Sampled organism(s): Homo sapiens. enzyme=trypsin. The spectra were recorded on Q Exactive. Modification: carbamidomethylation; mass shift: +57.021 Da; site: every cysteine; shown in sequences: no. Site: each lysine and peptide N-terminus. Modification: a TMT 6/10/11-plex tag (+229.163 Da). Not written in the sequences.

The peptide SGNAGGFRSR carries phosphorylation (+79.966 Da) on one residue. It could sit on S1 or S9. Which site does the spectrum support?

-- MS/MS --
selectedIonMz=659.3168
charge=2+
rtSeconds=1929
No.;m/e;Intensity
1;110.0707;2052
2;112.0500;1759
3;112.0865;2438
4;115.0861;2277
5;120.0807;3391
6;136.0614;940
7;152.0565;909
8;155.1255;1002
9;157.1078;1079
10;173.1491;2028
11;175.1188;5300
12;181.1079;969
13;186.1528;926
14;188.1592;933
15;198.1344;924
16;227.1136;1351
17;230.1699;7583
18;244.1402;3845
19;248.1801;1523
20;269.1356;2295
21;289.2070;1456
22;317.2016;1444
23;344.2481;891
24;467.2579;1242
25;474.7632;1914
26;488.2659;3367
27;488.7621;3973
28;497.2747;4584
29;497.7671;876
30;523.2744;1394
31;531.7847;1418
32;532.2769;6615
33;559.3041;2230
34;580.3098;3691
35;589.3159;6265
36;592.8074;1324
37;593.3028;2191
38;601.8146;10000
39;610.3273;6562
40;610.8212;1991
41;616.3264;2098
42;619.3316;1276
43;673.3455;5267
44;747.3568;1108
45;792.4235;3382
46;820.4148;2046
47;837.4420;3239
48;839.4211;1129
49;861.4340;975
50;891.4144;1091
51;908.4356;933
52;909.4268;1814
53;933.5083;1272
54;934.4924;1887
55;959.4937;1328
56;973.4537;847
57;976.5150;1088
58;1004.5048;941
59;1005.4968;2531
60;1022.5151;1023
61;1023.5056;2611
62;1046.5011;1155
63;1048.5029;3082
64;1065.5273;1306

Take b3 at 488.2659, b8++ at 488.7621 and b6 at 673.3455: this evidence fits S9 and not S1. The site is S9: SGNAGGFRS[Phospho]R.

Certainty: 99%
Peak identities:
imm R-NH3 112.0865
imm F 120.0807
y1-H2O 157.1078
y1 175.1188
cleaved tag 230.1699
y2-H3PO4 244.1402
a1 289.2070
b1 317.2016
b3 488.2659
b8++ 488.7621
b9-H3PO4++ 523.2744
b4 559.3041
p-H3PO4++ 610.3273
b5 616.3264
b6 673.3455
a7 792.4235
b7 820.4148
b8-NH3 959.4937
b8 976.5150